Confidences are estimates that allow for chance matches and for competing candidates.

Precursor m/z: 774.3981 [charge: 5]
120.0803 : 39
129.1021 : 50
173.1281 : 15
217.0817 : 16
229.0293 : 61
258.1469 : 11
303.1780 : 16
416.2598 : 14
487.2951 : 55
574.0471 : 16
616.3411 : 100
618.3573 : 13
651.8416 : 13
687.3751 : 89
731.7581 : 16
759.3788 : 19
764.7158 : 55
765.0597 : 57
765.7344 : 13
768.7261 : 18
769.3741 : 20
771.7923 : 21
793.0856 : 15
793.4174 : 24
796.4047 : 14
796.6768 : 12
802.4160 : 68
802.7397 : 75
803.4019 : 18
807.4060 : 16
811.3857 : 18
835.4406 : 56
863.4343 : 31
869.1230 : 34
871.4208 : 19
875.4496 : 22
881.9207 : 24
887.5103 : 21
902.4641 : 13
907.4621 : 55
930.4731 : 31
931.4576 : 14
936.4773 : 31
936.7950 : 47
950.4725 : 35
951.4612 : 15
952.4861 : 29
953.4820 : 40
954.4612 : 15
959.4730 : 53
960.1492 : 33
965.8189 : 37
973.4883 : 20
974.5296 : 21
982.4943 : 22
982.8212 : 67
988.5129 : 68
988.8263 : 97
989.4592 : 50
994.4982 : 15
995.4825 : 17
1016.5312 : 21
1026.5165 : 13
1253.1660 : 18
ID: KEIQGHQPRIDDIFERSQNIVTDSSSLSAEAIRQ
Est. probability: 99%
Other contenders: nothing close
PTMs: none; Molecular formula: C163H267N51O58; Calculated monoisotopic mass: 3866.9511 Da; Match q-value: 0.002; Source protein: Spectrin beta chain, non-erythrocytic 1 (SPTBN1, Q01082); Position in protein: 1532-1565; Peptide ends: one end was not made by the enzyme
Explained peaks:
616.3411 y5
687.3751 y6
802.4160 b20(3+)
835.4406 b21(3+)
487.2951 y4
764.7158 b19(3+)
907.4621 b23(3+)
953.4820 y18(2+)
120.0803 imm F
869.1230 b22(3+)
936.4773 b24(3+)
887.5103 y8
974.5296 y9
1016.5312 y27(3+)
973.4883 b16-NH3(2+)
303.1780 y2
994.4982 b26(3+)
416.2598 y3
651.8416 b11(2+)
258.1469 b2

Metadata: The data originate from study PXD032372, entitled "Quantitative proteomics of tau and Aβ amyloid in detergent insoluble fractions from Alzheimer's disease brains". The sample was prepared from Homo sapiens. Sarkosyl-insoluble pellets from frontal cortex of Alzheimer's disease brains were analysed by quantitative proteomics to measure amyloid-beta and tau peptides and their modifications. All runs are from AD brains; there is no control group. The enzyme used for digestion was Lys-N. Precursors were fragmented using HCD; instrument: Orbitrap Eclipse.